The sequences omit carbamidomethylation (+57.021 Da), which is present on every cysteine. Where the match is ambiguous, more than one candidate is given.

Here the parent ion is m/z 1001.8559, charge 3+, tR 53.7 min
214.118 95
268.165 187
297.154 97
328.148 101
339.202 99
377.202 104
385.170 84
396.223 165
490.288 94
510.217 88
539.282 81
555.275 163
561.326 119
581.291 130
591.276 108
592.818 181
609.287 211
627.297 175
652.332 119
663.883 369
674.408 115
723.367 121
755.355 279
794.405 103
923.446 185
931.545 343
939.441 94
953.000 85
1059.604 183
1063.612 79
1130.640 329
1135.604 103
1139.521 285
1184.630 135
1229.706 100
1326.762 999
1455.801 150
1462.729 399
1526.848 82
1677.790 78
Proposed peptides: {"EAPETVQPSEAPVAAAEPVAQGTVLALTEK": "99%"}
Mods: none
Molecular formula: C131H215N33O47
Precursor mass error: +0.4 ppm
Matched intensity: 77%
Bonds covered: 15 of 29
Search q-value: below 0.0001
Observed mass: 3002.546 Da
Order not shown by the fragments: E1-V6, P8-S9, E10-A11, P12-A15, G22-V24, T28-K30
Peak labels:
mz,ion
214.118,int(AAA)
268.165,int(APV)
328.148,int(PET)
339.202,int(APVA)
377.202,y3+
385.170,int(PSEA)
396.223,int(PVAQ)
490.288,y4+
510.217,b5-H2O+
539.282,int(PVAAAE)
555.275,int(PETVQ)
561.326,y5+
581.291,int(PSEAPV)
609.287,b6-H2O+
627.297,b6+
652.332,int(PETVQP)
663.883,y13++
674.408,y6+
755.355,b7+
931.545,y9+
939.441,b9+
1059.604,y10+
1130.640,y11+
1139.521,b11+
1229.706,y12+
1326.762,y13+
1455.801,y14+
1526.848,y15+
1677.790,b17+

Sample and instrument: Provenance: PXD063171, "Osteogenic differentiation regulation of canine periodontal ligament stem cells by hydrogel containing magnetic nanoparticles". The sample was taken from Canis lupus lupus. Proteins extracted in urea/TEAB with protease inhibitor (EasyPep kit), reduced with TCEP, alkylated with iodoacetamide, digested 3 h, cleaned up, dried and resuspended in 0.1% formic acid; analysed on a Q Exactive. Conditions of this sample: material: periodontal ligament stem cells. Proteins were digested with trypsin. MS used: Q Exactive.